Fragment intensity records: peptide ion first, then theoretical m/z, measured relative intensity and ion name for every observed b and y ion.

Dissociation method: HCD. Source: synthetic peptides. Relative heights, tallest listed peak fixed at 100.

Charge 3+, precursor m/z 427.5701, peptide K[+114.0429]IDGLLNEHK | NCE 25
mass_to_charge: 142.589 abundance: 2 assignment: y2++
mass_to_charge: 147.113 abundance: 9 assignment: y1
mass_to_charge: 236.132 abundance: 3 assignment: b3++
mass_to_charge: 264.132 abundance: 5 assignment: y4++
mass_to_charge: 264.642 abundance: 3 assignment: b4++
mass_to_charge: 284.172 abundance: 22 assignment: y2
mass_to_charge: 320.674 abundance: 33 assignment: y5++
mass_to_charge: 356.229 abundance: 7 assignment: b2
mass_to_charge: 377.216 abundance: 4 assignment: y6++
mass_to_charge: 405.727 abundance: 23 assignment: y7++
mass_to_charge: 413.214 abundance: 10 assignment: y3
mass_to_charge: 463.241 abundance: 44 assignment: y8++
mass_to_charge: 471.256 abundance: 17 assignment: b3
mass_to_charge: 519.783 abundance: 19 assignment: y9++
mass_to_charge: 527.257 abundance: 100 assignment: y4
mass_to_charge: 528.278 abundance: 44 assignment: b4
mass_to_charge: 567.799 abundance: 2 assignment: b9++
mass_to_charge: 640.341 abundance: 63 assignment: y5
mass_to_charge: 641.362 abundance: 78 assignment: b5
mass_to_charge: 753.425 abundance: 3 assignment: y6
mass_to_charge: 754.446 abundance: 5 assignment: b6
mass_to_charge: 810.447 abundance: 12 assignment: y7
mass_to_charge: 925.474 abundance: 20 assignment: y8
mass_to_charge: 1038.558 abundance: 5 assignment: y9

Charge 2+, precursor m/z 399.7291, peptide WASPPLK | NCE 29
mass_to_charge: 147.113 abundance: 20 assignment: y1
mass_to_charge: 227.655 abundance: 3 assignment: y4++
mass_to_charge: 258.124 abundance: 10 assignment: b2
mass_to_charge: 260.197 abundance: 5 assignment: y2
mass_to_charge: 345.156 abundance: 3 assignment: b3
mass_to_charge: 357.250 abundance: 24 assignment: y3
mass_to_charge: 442.208 abundance: 2 assignment: b4
mass_to_charge: 454.302 abundance: 100 assignment: y4
mass_to_charge: 541.334 abundance: 36 assignment: y5
mass_to_charge: 612.372 abundance: 45 assignment: y6

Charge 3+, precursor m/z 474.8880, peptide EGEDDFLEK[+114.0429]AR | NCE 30
mass_to_charge: 175.119 abundance: 10 assignment: y1
mass_to_charge: 187.071 abundance: 5 assignment: b2
mass_to_charge: 244.651 abundance: 7 assignment: y3++
mass_to_charge: 246.156 abundance: 25 assignment: y2
mass_to_charge: 309.172 abundance: 5 assignment: y4++
mass_to_charge: 365.714 abundance: 16 assignment: y5++
mass_to_charge: 431.141 abundance: 2 assignment: b4
mass_to_charge: 439.248 abundance: 5 assignment: y6++
mass_to_charge: 488.294 abundance: 44 assignment: y3
mass_to_charge: 496.762 abundance: 2 assignment: y7++
mass_to_charge: 546.168 abundance: 6 assignment: b5
mass_to_charge: 554.275 abundance: 3 assignment: y8++
mass_to_charge: 617.337 abundance: 100 assignment: y4
mass_to_charge: 693.236 abundance: 5 assignment: b6
mass_to_charge: 730.421 abundance: 30 assignment: y5
mass_to_charge: 877.489 abundance: 4 assignment: y6
mass_to_charge: 992.516 abundance: 1 assignment: y7
mass_to_charge: 1107.543 abundance: 1 assignment: y8

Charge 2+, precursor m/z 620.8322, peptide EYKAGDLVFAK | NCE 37
mass_to_charge: 147.113 abundance: 67 assignment: y1
mass_to_charge: 218.150 abundance: 76 assignment: y2
mass_to_charge: 275.137 abundance: 3 assignment: b5++
mass_to_charge: 293.113 abundance: 3 assignment: b2
mass_to_charge: 365.218 abundance: 100 assignment: y3
mass_to_charge: 421.208 abundance: 3 assignment: b3
mass_to_charge: 464.287 abundance: 20 assignment: y4
mass_to_charge: 474.779 abundance: 20 assignment: y9++
mass_to_charge: 492.245 abundance: 11 assignment: b4
mass_to_charge: 549.267 abundance: 2 assignment: b5
mass_to_charge: 577.371 abundance: 19 assignment: y5
mass_to_charge: 664.294 abundance: 4 assignment: b6
mass_to_charge: 692.398 abundance: 4 assignment: y6
mass_to_charge: 749.419 abundance: 29 assignment: y7
mass_to_charge: 777.378 abundance: 6 assignment: b7
mass_to_charge: 820.456 abundance: 51 assignment: y8
mass_to_charge: 876.446 abundance: 4 assignment: b8
mass_to_charge: 948.551 abundance: 13 assignment: y9